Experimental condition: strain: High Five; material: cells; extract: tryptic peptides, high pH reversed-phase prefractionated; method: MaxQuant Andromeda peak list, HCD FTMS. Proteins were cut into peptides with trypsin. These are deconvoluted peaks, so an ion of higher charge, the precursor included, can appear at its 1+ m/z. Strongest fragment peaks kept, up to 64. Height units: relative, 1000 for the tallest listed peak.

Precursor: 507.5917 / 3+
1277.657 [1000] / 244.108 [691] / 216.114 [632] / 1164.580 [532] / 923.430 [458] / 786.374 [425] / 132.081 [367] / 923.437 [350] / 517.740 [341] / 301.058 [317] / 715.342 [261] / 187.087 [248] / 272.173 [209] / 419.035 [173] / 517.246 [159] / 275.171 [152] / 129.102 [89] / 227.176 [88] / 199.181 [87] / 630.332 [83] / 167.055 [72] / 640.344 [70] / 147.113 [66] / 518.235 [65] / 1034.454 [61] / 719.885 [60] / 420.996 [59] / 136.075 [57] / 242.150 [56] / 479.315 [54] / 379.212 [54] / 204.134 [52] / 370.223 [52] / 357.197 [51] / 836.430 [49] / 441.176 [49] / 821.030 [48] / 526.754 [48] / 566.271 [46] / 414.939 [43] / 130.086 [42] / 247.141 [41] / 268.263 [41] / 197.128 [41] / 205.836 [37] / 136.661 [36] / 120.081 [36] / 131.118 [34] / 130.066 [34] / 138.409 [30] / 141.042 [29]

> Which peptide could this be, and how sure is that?
1) GWILQHATSHDAGK	99%

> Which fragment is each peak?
{"147.113": "y1", "204.134": "y2", "275.171": "y3", "715.342": "y7", "786.374": "y8", "923.430": "y9", "1164.580": "y11", "1277.657": "y12", "244.108": "b2", "357.197": "b3", "129.102": "y1-H2O", "130.086": "y1-NH3", "187.087": "y4-NH3++", "1034.454": "y10-NH3", "517.246": "y10-H2O++", "517.740": "y10-NH3++", "630.332": "y12-H2O++", "216.114": "a2", "199.181": "int IL-CO", "227.176": "int IL", "242.150": "int LQ", "379.212": "int LQH", "441.176": "int TSHD"}

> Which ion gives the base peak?
The annotation at m/z 1277.657 is y12, which stands for the last 12 residues (ILQHATSHDAGK), charge 1+.

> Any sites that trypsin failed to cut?
It has none.

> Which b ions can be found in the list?
b2 and b3.